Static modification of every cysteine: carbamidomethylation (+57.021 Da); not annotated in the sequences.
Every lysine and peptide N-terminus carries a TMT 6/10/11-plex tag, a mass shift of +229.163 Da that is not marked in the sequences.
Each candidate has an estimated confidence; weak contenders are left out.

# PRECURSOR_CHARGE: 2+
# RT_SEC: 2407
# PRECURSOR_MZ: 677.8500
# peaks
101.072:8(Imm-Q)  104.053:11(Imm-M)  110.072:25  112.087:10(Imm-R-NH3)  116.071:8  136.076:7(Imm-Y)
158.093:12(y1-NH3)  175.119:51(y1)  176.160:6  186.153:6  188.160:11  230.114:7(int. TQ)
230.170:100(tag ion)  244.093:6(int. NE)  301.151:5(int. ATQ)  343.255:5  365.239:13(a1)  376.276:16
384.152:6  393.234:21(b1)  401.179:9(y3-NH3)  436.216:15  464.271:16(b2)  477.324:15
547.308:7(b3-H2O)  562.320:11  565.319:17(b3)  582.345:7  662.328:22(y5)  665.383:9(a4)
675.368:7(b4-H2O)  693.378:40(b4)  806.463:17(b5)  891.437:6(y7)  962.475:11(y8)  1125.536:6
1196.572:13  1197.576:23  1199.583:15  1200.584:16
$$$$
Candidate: YATQLMNER [good]
Mods: only the fixed ones; Precursor error: -4.4 ppm; Backbone bonds with an ion: 6 of 8; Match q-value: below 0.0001; Source protein: Nebulin (Neb, G3UWS1); Species: Mus musculus; Observed mass: 1353.685 Da; Residues the ladder does not order: M6-E8

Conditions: Sample organism: Mus musculus. Recorded for this sample: material: skeletal muscle. The digestion used trypsin. The data come from Q Exactive HF.